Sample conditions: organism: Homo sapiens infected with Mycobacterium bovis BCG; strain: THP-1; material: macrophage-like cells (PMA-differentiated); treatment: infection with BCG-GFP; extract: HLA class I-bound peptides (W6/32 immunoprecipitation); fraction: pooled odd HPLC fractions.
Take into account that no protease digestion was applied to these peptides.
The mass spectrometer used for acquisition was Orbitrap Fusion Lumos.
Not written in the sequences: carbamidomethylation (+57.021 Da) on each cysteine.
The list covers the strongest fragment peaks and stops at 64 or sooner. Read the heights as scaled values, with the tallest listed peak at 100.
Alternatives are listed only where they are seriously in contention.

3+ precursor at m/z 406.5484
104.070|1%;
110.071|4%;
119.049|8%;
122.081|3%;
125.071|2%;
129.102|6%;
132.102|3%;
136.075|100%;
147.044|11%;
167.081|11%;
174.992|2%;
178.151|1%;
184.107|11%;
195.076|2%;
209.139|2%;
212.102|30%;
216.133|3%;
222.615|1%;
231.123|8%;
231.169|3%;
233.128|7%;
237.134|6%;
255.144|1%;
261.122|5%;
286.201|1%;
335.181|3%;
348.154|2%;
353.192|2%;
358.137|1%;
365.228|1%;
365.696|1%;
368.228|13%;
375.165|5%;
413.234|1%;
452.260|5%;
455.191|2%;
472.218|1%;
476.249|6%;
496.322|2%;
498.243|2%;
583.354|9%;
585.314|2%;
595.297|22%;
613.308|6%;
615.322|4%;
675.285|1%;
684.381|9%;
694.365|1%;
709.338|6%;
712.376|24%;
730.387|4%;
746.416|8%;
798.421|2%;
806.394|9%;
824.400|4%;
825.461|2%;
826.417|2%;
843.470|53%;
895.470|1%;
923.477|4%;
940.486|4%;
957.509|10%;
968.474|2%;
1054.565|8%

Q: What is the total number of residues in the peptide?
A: The peptide is 10 residues long.

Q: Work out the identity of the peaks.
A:
ion	m/z
y1 +L	132.10
y2 +V	231.17
y3 +H	368.23
y4 +K	496.32
y5 +S	583.35
y6 +Y	746.42
y7 +P	843.47
y8 +N	957.51
y9 +P	1054.57
b2 +YP	261.12
b3 +N	375.17
b4 +P	472.22
y7-H2O	825.46
y7-H2O²⁺	413.23
y8-NH3	940.49
b3-NH3	358.14
b4-NH3	455.19
a2	233.13
internal PN-CO	184.11
internal HV-CO	209.14
internal PN	212.10
internal SK	216.13
internal HV	237.13
internal SKH-H2O	335.18
internal PYS	348.15
internal SKH	353.19
internal KHV	365.23
internal SKHV	452.26
internal PYSK	476.25
internal PYSKH	613.31
internal PYSKHV	712.38
Imm-H	110.07
Imm-Y	136.08

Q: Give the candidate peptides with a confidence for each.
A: YPNPYSKHVL - 0.99

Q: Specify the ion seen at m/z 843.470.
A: It is y7 at m/z 843.470: the last 7 residues (PYSKHVL), charge 1+.